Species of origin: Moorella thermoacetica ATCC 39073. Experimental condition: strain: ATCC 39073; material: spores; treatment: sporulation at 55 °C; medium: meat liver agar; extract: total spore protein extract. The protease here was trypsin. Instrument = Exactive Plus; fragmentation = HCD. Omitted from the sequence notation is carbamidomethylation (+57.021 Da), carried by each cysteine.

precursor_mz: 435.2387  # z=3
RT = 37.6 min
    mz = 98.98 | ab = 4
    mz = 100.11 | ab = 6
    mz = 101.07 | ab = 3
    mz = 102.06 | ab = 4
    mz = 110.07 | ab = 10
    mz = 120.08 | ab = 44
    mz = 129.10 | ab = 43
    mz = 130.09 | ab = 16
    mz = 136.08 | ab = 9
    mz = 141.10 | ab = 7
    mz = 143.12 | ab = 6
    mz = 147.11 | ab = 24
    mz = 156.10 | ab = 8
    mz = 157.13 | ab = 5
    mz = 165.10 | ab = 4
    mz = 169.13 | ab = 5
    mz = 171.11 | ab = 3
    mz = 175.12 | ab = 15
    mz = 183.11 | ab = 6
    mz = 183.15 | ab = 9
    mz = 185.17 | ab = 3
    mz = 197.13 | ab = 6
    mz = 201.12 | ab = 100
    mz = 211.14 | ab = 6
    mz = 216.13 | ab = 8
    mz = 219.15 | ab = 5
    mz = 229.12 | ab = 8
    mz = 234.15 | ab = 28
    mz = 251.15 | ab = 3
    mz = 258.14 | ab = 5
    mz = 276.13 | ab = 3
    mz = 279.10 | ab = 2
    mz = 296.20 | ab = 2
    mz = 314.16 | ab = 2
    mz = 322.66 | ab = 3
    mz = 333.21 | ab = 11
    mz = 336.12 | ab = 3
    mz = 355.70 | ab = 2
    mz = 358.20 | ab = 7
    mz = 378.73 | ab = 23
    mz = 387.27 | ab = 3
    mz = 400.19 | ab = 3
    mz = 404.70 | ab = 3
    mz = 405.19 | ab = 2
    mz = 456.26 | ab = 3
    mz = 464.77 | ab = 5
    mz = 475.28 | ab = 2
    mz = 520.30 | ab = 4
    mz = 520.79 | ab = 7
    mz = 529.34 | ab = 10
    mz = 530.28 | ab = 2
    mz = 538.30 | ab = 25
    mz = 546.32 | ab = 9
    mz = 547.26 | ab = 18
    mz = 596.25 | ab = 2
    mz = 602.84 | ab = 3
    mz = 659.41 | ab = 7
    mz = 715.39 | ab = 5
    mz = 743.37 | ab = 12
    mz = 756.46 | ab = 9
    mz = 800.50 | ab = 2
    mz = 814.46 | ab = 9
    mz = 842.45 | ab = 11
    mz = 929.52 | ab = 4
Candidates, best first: {"DIFQRDPVVSK": "almost certain"}
Molecular formula: C58H94N16O18
Calculated monoisotopic mass: 1302.6932 Da
Error: +0.8 ppm
Cleavages seen: 6 of 10
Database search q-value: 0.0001
Neutral mass: 1302.694 Da
Peak assignments: y(1)+ = 147.11 | y(2)+ = 234.15 | y(3)+ = 333.21 | y(5)+ = 529.34 | y(8)++ = 464.77 | y(9)++ = 538.30 | b(2)+ = 229.12 | y(1)-H2O+ = 129.10 | y(1)-NH3+ = 130.09 | y(2)-H2O+ = 216.13 | y(8)-NH3++ = 456.26 | a(2)+ = 201.12 | internal PV-CO = 169.13 | internal PV = 197.13 | internal PVV = 296.20 | internal QRD = 400.19 | internal FQRD = 547.26 | immonium Q = 101.07 | immonium F = 120.08